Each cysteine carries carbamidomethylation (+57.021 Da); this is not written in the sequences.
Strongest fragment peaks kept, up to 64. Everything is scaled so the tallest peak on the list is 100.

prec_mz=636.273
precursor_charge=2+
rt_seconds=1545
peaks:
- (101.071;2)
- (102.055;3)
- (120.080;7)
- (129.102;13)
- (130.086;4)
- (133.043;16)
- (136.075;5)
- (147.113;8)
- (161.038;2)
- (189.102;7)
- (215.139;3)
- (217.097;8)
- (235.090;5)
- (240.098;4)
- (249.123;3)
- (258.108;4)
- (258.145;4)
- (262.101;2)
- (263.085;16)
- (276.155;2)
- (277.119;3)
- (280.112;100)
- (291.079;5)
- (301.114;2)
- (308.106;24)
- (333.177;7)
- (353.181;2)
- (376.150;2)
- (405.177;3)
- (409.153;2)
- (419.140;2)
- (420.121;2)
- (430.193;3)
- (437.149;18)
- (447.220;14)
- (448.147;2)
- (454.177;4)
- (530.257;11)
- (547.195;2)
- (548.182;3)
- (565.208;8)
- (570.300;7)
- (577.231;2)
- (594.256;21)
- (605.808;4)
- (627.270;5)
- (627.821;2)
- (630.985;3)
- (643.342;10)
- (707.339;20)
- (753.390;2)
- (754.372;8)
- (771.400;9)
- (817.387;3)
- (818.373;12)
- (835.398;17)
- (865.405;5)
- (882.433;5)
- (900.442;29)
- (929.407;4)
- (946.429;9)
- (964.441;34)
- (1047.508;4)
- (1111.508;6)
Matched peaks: 147.11 -> y_1; 276.16 -> y_2; 333.18 -> y_3; 447.22 -> y_4; 594.26 -> y_5; 707.34 -> y_6; 835.40 -> y_7; 964.44 -> y_8; 1111.51 -> y_9; 308.11 -> b_2; 437.15 -> b_3; 565.21 -> b_4; 129.10 -> y_1-H2O; 130.09 -> y_1-NH3; 258.15 -> y_2-H2O; 430.19 -> y_4-NH3; 530.26 -> y_5-CH4SO; 577.23 -> y_5-NH3; 643.34 -> y_6-CH4SO; 771.40 -> y_7-CH4SO; 817.39 -> y_7-H2O; 818.37 -> y_7-NH3; 900.44 -> y_8-CH4SO; 946.43 -> y_8-H2O; 1047.51 -> y_9-CH4SO; 419.14 -> b_3-H2O; 547.20 -> b_4-H2O; 548.18 -> b_4-NH3; 133.04 -> a_1; 280.11 -> a_2; 409.15 -> a_3; 627.27 -> precursor-H2O^2; 240.10 -> int. EQ-H2O; 249.12 -> int. FE-CO; 258.11 -> int. EQ; 277.12 -> int. FE; 301.11 -> int. NGE; 405.18 -> int. FEQ; 448.15 -> int. M(+15.99)NGE; 101.07 -> imm Q; 102.06 -> imm E; 120.08 -> imm F
Putative peptide: CFEQIM(+15.99)NGEK (very high)
Theoretical neutral mass: 1270.5322 Da
Matched intensity: 81%
Bonds covered: 9 of 9
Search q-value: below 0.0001
Protein match: Biosynthetic peptidoglycan transglycosylase (mtgA, A0AAD1BK88)
Location: 46-55
Neutral mass: 1270.531 Da

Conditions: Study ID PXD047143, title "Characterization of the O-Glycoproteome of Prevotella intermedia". Sample organism: Prevotella intermedia ATCC 25611 = DSM 20706. The sample: strain: ATCC 25611. Digestion: trypsin. Spectra were acquired on Orbitrap Fusion Lumos.